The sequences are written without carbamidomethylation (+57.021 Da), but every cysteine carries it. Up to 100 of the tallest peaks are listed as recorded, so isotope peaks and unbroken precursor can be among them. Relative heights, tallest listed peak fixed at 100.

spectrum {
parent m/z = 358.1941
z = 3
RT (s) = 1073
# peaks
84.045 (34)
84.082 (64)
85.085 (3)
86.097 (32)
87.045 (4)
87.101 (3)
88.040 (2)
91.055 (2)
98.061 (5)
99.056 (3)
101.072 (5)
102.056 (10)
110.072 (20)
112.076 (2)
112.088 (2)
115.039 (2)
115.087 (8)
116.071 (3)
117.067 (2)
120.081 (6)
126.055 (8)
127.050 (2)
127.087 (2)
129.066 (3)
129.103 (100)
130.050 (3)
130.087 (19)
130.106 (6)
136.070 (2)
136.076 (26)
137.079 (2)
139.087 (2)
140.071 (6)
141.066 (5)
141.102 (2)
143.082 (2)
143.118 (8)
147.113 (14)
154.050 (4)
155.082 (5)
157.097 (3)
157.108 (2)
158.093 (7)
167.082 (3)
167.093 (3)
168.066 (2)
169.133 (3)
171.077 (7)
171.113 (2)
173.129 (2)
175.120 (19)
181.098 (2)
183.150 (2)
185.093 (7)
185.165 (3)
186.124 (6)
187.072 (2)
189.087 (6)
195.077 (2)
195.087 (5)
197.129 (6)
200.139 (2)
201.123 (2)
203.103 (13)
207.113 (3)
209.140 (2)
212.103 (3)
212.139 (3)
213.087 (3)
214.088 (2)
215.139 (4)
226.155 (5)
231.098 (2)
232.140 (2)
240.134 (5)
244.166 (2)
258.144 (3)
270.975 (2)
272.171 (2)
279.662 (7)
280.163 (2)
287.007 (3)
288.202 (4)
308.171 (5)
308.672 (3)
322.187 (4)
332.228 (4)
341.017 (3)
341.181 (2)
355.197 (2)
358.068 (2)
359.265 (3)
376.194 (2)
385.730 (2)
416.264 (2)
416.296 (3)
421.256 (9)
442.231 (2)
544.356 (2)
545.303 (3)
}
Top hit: KPSEELVDR [55%]
Explained peaks: 84.045: Imm-E-H2O; 84.082: Imm-K-NH3; 85.085: Imm-K-NH3 iso1; 86.097: Imm-L/I; 87.101: Imm-L/I iso1; 88.040: Imm-D; 102.056: Imm-E; 112.088: Imm-R-NH3; 157.097: b3^2; 157.108: y1-H2O; 158.093: y1-NH3; 175.120: y1; 226.155: b2; 442.231: b4

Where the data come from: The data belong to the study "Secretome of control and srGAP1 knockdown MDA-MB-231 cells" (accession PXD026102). Sample origin: Homo sapiens. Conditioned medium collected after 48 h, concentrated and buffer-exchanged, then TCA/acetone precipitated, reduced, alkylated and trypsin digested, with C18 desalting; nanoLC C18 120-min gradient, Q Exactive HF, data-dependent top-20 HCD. Experimental condition: strain: MDA-MB-231; material: conditioned medium (secretome); health: breast cancer; time: 48 h conditioning. The enzyme used for digestion was trypsin. Instrument = Q Exactive HF.